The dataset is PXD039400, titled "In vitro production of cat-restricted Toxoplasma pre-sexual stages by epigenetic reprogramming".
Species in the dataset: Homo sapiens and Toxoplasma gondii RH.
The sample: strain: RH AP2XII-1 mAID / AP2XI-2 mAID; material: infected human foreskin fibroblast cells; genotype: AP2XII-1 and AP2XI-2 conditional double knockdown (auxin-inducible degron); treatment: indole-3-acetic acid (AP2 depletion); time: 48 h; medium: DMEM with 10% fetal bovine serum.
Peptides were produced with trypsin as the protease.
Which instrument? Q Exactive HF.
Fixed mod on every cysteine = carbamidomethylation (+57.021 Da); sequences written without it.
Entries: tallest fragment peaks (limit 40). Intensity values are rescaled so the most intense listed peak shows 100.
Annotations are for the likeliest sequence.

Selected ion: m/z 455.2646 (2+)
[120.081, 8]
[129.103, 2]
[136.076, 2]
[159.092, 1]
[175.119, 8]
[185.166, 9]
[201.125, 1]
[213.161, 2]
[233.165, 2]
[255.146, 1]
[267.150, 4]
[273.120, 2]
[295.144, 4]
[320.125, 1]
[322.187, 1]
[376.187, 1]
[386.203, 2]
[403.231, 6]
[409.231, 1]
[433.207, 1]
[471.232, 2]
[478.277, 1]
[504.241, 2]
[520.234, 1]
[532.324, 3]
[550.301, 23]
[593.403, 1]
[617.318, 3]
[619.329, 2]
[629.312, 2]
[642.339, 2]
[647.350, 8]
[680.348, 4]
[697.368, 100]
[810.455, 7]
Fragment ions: y1 (175.119); y3 (403.231); y4 (550.301); y5 (697.368); y6 (810.455); b2 (213.161); y2-NH3 (273.120); y3-NH3 (386.203); y5-NH3 (680.348); a2 (185.166); internal FF-CO (267.150); internal FF (295.144); internal FLD (376.187); imm(F) (120.081)
Sequences that fit:
* VIFFLDR (prob. 99%)
Modified residues: none | Chemical formula: C45H68N10O10 | Calculated mass: 908.5120 Da | Precursor error: +2.9 ppm | Share of listed intensity explained: 81% | Bond coverage: 5 of 6 | Source protein: PA domain protein (BN1205_096890, A0A125YK79) | Taxon: Toxoplasma gondii | Precursor neutral mass: 908.515 Da | Stretches of unproven order: L5-D6